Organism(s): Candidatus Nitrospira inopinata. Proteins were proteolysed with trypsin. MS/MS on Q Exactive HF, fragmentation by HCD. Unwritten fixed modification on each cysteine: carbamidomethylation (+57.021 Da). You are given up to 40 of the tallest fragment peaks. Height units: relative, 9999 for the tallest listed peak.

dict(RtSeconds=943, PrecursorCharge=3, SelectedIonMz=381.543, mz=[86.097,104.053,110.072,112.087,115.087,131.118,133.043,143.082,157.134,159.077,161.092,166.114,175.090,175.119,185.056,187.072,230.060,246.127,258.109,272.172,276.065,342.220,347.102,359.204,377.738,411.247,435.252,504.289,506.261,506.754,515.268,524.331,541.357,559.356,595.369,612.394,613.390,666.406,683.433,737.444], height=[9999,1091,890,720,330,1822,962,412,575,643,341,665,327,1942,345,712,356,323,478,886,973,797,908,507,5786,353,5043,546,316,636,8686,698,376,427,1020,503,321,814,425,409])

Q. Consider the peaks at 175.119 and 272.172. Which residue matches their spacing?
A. The spacing comes out at 97.053. That corresponds to proline (P), residue mass 97.053.

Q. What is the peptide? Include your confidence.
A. LCDAAALRPR, probability 99%

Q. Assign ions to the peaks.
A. {"y1": 175.12, "y2": 272.17, "y4": 541.36, "y5": 612.39, "y6": 683.43, "y6²⁺": 342.22, "y7²⁺": 377.74, "y8²⁺": 435.25, "y9²⁺": 515.27, "y3-NH3": 411.25, "y4-NH3": 524.33, "y5-NH3": 595.37, "y6-NH3": 666.41, "y7-NH3": 737.44, "y9-H2O²⁺": 506.26, "y9-NH3²⁺": 506.75, "a2": 246.13, "internal-AA-CO": 115.09, "internal-AA": 143.08, "internal-DA-CO": 159.08, "internal-DA": 187.07, "internal-DAA": 258.11, "internal-CD": 276.07, "internal-CDA": 347.10, "immonium L/I": 86.10, "immonium R-NH3": 112.09, "immonium C(cam)": 133.04}

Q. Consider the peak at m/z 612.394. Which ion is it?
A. m/z 612.394 is labelled y5, which refers to the last 5 residues (ALRPR), charge 1+.